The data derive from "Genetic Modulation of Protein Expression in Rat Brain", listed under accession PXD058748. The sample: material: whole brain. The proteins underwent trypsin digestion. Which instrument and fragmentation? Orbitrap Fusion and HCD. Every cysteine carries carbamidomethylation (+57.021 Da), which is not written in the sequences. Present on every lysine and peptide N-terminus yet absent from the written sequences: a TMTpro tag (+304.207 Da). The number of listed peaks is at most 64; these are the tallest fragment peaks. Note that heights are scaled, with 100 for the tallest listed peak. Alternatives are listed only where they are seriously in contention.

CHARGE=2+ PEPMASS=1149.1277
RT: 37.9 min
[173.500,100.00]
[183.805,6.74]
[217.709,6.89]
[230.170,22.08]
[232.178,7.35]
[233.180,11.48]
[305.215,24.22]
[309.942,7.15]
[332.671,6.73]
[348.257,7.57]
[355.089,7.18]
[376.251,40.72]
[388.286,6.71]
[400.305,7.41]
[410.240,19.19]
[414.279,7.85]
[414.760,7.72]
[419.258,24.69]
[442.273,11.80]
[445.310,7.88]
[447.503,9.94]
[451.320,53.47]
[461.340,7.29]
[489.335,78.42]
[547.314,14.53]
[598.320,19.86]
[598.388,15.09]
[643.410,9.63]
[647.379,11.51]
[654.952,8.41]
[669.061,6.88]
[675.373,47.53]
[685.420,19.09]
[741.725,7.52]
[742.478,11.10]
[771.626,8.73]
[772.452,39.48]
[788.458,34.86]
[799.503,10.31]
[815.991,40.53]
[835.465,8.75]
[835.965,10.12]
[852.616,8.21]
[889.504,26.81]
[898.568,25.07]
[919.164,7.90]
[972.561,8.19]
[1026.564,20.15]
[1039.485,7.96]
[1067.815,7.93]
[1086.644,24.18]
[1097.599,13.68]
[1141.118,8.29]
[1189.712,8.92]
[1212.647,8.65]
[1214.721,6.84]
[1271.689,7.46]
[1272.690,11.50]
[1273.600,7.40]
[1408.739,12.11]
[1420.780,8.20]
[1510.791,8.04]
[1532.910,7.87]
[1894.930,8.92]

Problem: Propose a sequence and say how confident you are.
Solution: NQQITHANNTVSSFK, 99%

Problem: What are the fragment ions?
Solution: 305.215 -> intact tag, 419.258 -> b1, 451.320 -> y1, 547.314 -> b2, 598.388 -> y2, 647.379 -> a3, 675.373 -> b3, 685.420 -> y3, 772.452 -> y4, 788.458 -> b4, 889.504 -> b5, 972.561 -> y6, 1026.564 -> b6, 1097.599 -> b7, 1271.689 -> y9, 1272.690 -> y9 13C, 1408.739 -> y10